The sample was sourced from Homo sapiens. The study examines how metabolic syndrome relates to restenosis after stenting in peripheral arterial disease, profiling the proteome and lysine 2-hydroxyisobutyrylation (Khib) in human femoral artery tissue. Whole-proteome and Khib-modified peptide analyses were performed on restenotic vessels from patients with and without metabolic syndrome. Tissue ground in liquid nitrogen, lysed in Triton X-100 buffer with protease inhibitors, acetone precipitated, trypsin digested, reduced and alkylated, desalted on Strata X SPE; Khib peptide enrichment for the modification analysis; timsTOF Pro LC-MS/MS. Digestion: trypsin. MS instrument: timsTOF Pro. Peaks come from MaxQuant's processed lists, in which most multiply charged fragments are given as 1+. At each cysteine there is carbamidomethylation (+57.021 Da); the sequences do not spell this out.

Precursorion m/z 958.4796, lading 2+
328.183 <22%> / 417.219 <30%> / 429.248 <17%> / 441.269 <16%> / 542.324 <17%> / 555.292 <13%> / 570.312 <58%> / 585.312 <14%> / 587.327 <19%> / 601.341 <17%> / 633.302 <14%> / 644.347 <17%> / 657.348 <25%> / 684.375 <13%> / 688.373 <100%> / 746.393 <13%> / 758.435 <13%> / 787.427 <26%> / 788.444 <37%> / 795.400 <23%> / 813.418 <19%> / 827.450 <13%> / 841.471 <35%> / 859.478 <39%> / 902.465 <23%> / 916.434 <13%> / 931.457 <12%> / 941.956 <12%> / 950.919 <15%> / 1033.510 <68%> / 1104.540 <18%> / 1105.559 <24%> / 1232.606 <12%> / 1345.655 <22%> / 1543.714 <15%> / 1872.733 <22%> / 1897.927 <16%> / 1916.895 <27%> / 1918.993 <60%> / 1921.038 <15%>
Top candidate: VDILENQAMDVSNQLAR
Estimated confidence: very high
Modifications: none
Elemental formula: C79H134N24O29S
Explained intensity: 37%
Source protein: Glutathione S-transferase Mu 4 (GSTM4, Q03013)
Precursor neutral mass: 1914.945 Da
Ions assigned:
| m/z | ion |
|---|---|
| 328.18 | b3 |
| 441.27 | b4 |
| 570.31 | b5 |
| 601.34 | y5 |
| 688.37 | y6 |
| 787.43 | y7 |
| 902.47 | y8 |
| 1033.51 | y9 |
| 1104.54 | y10 |
| 1232.61 | y11 |